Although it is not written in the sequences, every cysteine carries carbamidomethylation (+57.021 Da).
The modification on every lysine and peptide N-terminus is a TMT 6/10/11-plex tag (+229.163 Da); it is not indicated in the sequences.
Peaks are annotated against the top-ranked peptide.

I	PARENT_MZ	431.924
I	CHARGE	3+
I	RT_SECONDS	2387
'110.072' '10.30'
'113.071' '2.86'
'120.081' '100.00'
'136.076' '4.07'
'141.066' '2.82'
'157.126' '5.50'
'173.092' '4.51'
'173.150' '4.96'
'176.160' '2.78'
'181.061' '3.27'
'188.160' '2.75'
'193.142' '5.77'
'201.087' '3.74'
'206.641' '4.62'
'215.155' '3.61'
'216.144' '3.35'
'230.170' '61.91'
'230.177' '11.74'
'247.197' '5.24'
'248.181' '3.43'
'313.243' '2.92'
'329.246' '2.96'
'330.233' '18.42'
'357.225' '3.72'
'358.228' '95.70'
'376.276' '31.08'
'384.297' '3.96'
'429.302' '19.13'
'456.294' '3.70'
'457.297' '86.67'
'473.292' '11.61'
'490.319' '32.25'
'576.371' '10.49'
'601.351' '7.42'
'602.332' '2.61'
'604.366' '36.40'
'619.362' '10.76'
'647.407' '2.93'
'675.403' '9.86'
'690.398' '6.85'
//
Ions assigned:
ion	m/z
y1+ +K	376.28
y2+ +N	490.32
y3+ +E	619.36
y4+ +A	690.40
b1+ +Q	358.23
b2+ +V	457.30
b3+ +F	604.37
b4+ +A	675.40
y2-NH3+	473.29
y3-H2O+	601.35
y3-NH3+	602.33
a1+	330.23
a2+	429.30
a3+	576.37
a4+	647.41
internal-AE-CO	173.09
internal-AE	201.09
immonium F	120.08
tag ion	230.17
Assignment: QVFAENK
Confidence: secure
PTMs: only the fixed ones
Formula: C53[13C]8H98N12[15N]2O16
Explained intensity: 85%
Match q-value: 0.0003
Protein match: X-ray repair cross-complementing protein 5 (XRCC5, P13010)
Position in protein: 45-51
Measured neutral mass: 1292.750 Da

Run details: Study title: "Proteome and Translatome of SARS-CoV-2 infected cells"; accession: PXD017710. Biological source: Homo sapiens. Protease: trypsin. Acquisition: HCD on Q Exactive HF.